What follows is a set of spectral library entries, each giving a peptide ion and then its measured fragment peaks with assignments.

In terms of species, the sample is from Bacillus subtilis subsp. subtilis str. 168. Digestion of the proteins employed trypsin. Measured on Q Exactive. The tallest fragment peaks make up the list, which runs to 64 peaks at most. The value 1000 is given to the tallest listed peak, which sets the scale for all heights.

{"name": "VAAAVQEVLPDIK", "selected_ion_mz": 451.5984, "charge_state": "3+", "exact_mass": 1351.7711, "Mz": [101.0719, 102.0561, 110.0724, 120.0817, 129.1029, 136.0766, 143.1188, 156.0781, 169.1352, 171.1141, 173.0912, 173.1295, 175.1218, 185.0932, 185.1662, 192.0702, 197.1298, 199.1825, 201.1246, 211.1441, 211.6201, 213.0883, 214.1179, 215.1403, 224.0424, 226.0381, 226.1570, 229.1211, 234.1698, 235.1094, 242.1499, 260.1982, 284.1741, 285.1955, 300.1945, 313.1892, 325.2278, 326.1741, 349.5483, 356.2288, 358.2554, 362.2270, 412.2575, 472.2835, 523.2930, 569.3480, 585.3638, 698.4250, 711.4414], "rel_int": [22, 33, 116, 569, 124, 70, 150, 26, 51, 59, 15, 53, 17, 30, 53, 50, 109, 25, 148, 18, 83, 85, 17, 17, 1000, 917, 20, 15, 29, 19, 51, 95, 48, 18, 30, 70, 17, 44, 16, 26, 17, 15, 26, 134, 37, 19, 40, 44, 38], "ion": ["immonium Q", "immonium E", "", "", "y1-H2O", "", "a2", "", "", "b2", "", "", "", "", "", "", "", "", "", "", "", "", "", "", "", "", "", "", "", "", "b3", "y2", "", "a4", "", "b4", "", "", "", "", "", "", "b5", "y4", "b6-NH3", "", "y5", "", ""]}
Probability: 99%

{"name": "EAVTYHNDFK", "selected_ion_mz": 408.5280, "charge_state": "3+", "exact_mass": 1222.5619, "Mz": [102.0558, 110.0721, 119.0496, 120.0816, 128.1076, 129.1030, 130.0872, 134.9954, 136.0765, 143.1188, 145.0616, 147.1135, 155.0827, 157.1798, 165.8901, 173.0927, 173.1291, 175.1197, 183.0154, 183.0772, 183.1149, 184.5536, 185.0585, 187.0721, 201.1239, 206.0316, 210.4724, 224.0422, 235.1057, 237.1244, 251.1510, 254.1516, 262.1406, 289.1625, 294.1829, 299.1396, 301.1303, 305.2239, 312.2542, 359.2422, 367.1382, 375.2343, 390.0510, 404.1906, 444.2837, 462.7150, 469.7241, 487.2992, 488.3045, 504.2746, 517.2730, 523.2555, 526.2701, 530.2001, 631.2499, 651.3655, 660.3126, 715.4417, 716.4344, 723.9286, 823.3751], "rel_int": [58, 82, 17, 63, 41, 143, 101, 12, 396, 41, 25, 246, 168, 13, 15, 32, 89, 58, 445, 54, 15, 14, 14, 16, 41, 17, 103, 1000, 14, 140, 26, 39, 65, 83, 195, 81, 27, 24, 18, 27, 58, 25, 16, 127, 98, 83, 19, 45, 101, 25, 34, 39, 34, 41, 39, 56, 185, 18, 21, 14, 72], "ion": ["a1", "immonium H", "", "immonium F", "", "y1-H2O", "y1-NH3", "", "immonium Y", "", "", "y1", "", "", "", "a2", "", "", "", "b2-H2O", "", "", "", "", "", "", "", "", "", "", "", "", "", "", "y2", "", "", "", "", "", "internal-HND", "", "", "", "", "y7^2", "", "", "", "", "", "y4", "", "internal-YHND", "", "", "y5", "", "", "", "y6"]}
Probability: 99%

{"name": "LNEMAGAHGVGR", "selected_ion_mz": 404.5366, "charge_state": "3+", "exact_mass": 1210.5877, "Mz": [102.0563, 104.0540, 110.0723, 120.0820, 129.1032, 130.0872, 136.0767, 141.1027, 143.1189, 147.1137, 159.0772, 171.0779, 171.1140, 175.1203, 183.1143, 185.0936, 185.1660, 200.1405, 211.1093, 211.6334, 213.1614, 216.0990, 226.0833, 228.1358, 232.1421, 233.0958, 244.0942, 249.1613, 249.6267, 288.1548, 289.2061, 298.6679, 299.1608, 304.1778, 340.1512, 348.6946, 358.1079, 361.1863, 375.1354, 376.2610, 388.2332, 395.1944, 433.2565, 462.2178, 474.2579, 497.7314, 498.2429, 525.2921, 541.2492, 565.3041, 572.3431, 596.3301, 597.3154, 636.3409, 643.3841, 653.3525, 661.3474, 696.3793, 707.3785, 724.3886, 749.4335, 855.4313, 966.4611, 984.4777], "rel_int": [49, 185, 248, 81, 145, 112, 179, 48, 402, 196, 71, 45, 225, 184, 273, 97, 214, 68, 136, 59, 119, 135, 68, 168, 154, 116, 266, 96, 164, 128, 76, 95, 146, 84, 72, 66, 44, 73, 53, 101, 541, 63, 59, 45, 159, 75, 167, 653, 96, 66, 222, 72, 249, 375, 147, 703, 71, 63, 302, 1000, 403, 263, 230, 58], "ion": ["immonium E", "immonium M", "immonium H", "", "", "", "", "", "", "", "", "", "", "y1", "", "", "", "a2", "b2-NH3", "", "", "internal-NE-CO", "internal-NE-H2O", "b2", "y2", "", "internal-NE", "", "", "", "", "y6^2", "", "", "b3-NH3", "", "", "", "internal-NEM", "", "y4", "", "", "", "", "", "", "y5", "b5-H2O", "", "", "y6", "", "", "", "y7", "", "", "", "y8", "", "y9", "y10-H2O", "y10"]}
Probability: 99%

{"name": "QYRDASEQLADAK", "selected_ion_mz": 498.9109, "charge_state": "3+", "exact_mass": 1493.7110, "Mz": [101.0715, 102.0555, 110.0718, 120.0813, 127.0866, 129.0659, 129.1025, 130.0499, 130.0864, 136.0757, 147.1130, 171.1494, 183.1126, 185.1286, 187.0709, 189.0868, 197.1290, 199.0714, 200.1392, 201.1236, 205.0815, 218.1501, 229.1185, 234.1450, 240.0976, 247.1094, 258.1091, 273.1266, 273.6217, 294.1818, 300.1562, 333.1765, 402.6839, 404.2147, 407.6773, 517.2990, 523.2201, 546.2313, 589.2750, 606.2524, 617.2671, 628.3334, 634.2944, 645.3571, 670.2545, 676.3014, 686.2910, 703.3154, 704.3029, 705.3199, 721.3287, 739.3561, 769.3224, 822.3729, 832.3576, 833.3468, 849.3857, 850.3688, 960.4166, 961.4058, 978.4329, 1238.6387, 1242.5469, 1259.5647], "rel_int": [212, 243, 65, 60, 53, 116, 692, 59, 298, 58, 525, 58, 62, 39, 42, 46, 78, 86, 174, 702, 48, 1000, 144, 101, 69, 88, 48, 65, 55, 149, 136, 227, 40, 403, 44, 338, 72, 238, 73, 43, 248, 192, 43, 70, 99, 44, 223, 52, 240, 182, 139, 44, 179, 50, 117, 161, 50, 207, 221, 95, 110, 65, 69, 59], "ion": ["a1", "immonium E", "", "", "", "", "y1-H2O", "", "y1-NH3", "immonium Y", "y1", "", "", "internal-LA", "internal-DA", "", "", "", "y2-H2O", "y2-NH3", "", "y2", "", "", "internal-EQ-H2O", "", "internal-EQ", "b4-H2O^2", "b4-NH3^2", "", "internal-LAD", "y3", "", "y4", "", "y5", "", "b4-NH3", "", "", "b5-NH3", "y6-NH3", "b5", "y6", "", "", "", "b6-H2O", "b6-NH3", "", "b6", "", "", "a7", "b7-H2O", "b7-NH3", "", "b7", "b8-H2O", "b8-NH3", "b8", "", "", "b11-H2O"]}
Probability: 99%